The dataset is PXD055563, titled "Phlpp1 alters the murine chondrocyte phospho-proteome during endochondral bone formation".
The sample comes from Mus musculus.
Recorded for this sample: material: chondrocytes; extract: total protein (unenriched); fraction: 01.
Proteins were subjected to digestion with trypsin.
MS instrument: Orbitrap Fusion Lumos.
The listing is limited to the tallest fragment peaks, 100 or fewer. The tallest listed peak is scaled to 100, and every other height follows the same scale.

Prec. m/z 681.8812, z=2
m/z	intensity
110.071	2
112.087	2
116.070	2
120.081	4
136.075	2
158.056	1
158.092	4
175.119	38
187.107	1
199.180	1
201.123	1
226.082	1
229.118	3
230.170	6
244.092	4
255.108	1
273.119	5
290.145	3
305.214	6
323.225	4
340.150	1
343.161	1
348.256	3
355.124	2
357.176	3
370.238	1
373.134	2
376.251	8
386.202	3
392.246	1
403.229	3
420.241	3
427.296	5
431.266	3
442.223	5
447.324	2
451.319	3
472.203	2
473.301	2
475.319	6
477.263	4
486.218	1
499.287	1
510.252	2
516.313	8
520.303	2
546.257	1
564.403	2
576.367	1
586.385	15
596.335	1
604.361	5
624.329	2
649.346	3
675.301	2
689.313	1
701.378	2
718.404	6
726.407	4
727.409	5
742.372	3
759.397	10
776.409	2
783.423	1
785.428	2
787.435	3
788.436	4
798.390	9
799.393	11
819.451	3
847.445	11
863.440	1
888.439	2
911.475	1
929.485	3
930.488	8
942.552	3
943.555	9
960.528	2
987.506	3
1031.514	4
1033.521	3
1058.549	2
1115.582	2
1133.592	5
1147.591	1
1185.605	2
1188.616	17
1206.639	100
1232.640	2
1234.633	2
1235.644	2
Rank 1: [TMTpro]-AVENELLDR - 0.99
Modifications: a TMTpro tag on the N-terminus | Elemental formula: C52[13C]7H100N14[15N]2O20 | Explained intensity: 33% | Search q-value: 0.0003 | Measured neutral mass: 1361.748 Da | Order not fixed by the main ion series: none
Ion assignments: y1 = 175.12, b5 = 847.45, y6 = 759.40, b1 = 376.25, y4 = 516.31, intact tag = 305.21, b2 = 475.32, b4 = 718.40, y2-NH3 = 273.12, b3 = 604.36, y1-NH3 = 158.09, y3-NH3 = 386.20, y8 = 987.51, int(NEL) = 357.18, y6-NH3 = 742.37, a1 = 348.26, a5 = 819.45, y2 = 290.15, y3 = 403.23, b4-NH3 = 701.38, int(ENE) = 373.13, y7 = 888.44, int(ENE-H2O) = 355.12, b6 = 960.53, int(VENE) = 472.20, immonium R-NH3 = 112.09, a2 = 447.32, int(VEN) = 343.16, y4-NH3 = 499.29, int(ENEL) = 486.22, a3 = 576.37